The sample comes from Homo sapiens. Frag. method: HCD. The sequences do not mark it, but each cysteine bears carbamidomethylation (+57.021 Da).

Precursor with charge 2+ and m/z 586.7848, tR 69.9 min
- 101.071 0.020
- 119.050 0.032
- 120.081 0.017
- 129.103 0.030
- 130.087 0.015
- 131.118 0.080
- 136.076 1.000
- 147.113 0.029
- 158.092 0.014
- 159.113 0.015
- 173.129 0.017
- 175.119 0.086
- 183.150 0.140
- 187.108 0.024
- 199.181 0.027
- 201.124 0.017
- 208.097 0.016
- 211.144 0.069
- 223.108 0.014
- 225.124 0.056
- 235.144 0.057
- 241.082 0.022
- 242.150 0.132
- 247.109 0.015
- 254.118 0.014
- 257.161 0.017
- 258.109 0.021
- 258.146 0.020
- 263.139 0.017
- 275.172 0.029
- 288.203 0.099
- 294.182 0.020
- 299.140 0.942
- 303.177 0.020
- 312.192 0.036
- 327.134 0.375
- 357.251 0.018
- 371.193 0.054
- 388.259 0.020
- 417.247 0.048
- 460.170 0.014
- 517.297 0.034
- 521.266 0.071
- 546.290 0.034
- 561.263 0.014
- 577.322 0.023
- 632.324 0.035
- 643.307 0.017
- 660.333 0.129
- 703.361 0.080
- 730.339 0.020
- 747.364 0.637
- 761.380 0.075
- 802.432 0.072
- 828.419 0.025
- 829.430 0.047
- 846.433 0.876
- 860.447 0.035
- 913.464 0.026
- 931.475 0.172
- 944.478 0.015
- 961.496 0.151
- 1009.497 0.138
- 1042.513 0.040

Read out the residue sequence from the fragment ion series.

Precursor at m/z 586.7848 and 2+, hence neutral mass 1171.555 Da.

For the y series, read from the C-terminus and start from water plus a proton (19.018):
y1 175.119: +156.101 = R
y2 288.203: +113.084 = L/I
y3 417.247: +129.044 = E
y4 546.290: +129.043 = E
y5 660.333: +114.043 = N
y6 747.364: +87.031 = S
y7 846.433: +99.069 = V
y8 1009.497: +163.064 = Y
Gap between the last y ion and the whole peptide (MH+): 163.07 = Y

The peptide YYVSNEELR is the match, with a theoretical mass of 1171.551 Da. The ladders do not distinguish L from I.

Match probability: 99%
Identified fragments: 175.119 -> y1+, 288.203 -> y2+, 417.247 -> y3+, 546.290 -> y4+, 660.333 -> y5+, 747.364 -> y6+, 846.433 -> y7+, 1009.497 -> y8+, 327.134 -> b2+, 158.092 -> y1-NH3+, 643.307 -> y5-NH3+, 730.339 -> y6-NH3+, 828.419 -> y7-H2O+, 299.140 -> a2+, 159.113 -> int. VS-CO, 187.108 -> int. VS, 235.144 -> int. YV-CO, 263.139 -> int. YV, 460.170 -> int. SNEE, 136.076 -> immonium Y